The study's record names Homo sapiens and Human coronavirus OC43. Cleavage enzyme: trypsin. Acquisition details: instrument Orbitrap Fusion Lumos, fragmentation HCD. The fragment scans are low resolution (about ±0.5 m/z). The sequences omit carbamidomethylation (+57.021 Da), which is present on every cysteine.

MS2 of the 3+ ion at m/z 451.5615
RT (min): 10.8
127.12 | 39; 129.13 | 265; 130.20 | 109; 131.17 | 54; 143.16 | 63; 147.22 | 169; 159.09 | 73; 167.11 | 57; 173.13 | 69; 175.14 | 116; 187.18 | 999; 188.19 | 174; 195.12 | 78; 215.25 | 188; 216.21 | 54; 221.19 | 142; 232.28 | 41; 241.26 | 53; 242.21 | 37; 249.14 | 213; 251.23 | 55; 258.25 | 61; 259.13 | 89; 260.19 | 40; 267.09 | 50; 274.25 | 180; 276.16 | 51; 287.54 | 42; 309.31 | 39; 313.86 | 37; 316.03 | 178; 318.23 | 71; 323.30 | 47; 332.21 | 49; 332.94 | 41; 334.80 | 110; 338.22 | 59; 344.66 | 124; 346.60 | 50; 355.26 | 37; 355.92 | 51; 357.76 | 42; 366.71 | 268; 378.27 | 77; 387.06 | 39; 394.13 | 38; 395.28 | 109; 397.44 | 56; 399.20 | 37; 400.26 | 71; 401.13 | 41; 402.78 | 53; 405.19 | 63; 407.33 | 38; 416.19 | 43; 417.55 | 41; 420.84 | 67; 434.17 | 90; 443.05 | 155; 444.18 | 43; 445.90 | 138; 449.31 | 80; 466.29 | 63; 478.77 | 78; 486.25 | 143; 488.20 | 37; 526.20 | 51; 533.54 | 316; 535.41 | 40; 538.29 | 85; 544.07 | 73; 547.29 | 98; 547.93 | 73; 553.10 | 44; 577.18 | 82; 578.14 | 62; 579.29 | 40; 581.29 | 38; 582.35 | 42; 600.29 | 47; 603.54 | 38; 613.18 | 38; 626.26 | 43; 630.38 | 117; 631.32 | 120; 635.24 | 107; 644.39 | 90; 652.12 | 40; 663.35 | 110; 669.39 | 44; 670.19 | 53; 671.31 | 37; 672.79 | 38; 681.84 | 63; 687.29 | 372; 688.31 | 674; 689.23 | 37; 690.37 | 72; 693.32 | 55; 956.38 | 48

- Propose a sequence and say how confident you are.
  1. (-17.03)-QHEAQLHEHIK (confidence 99%)

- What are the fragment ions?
  y1+ at 147.22, y5+ at 663.35, b2+ at 249.14, b3+ at 378.27, b4+ at 449.31, b5+ at 577.18, b6+ at 690.37, b8+ at 956.38, b9++ at 547.29, y1-H2O+ at 129.13, b9-H2O++ at 538.29, a2+ at 221.19, prec-H2O+++ at 445.90

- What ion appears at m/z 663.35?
  The peak at m/z 663.35 is the ion y5+, which here means the last 5 residues (HEHIK), charge 1+.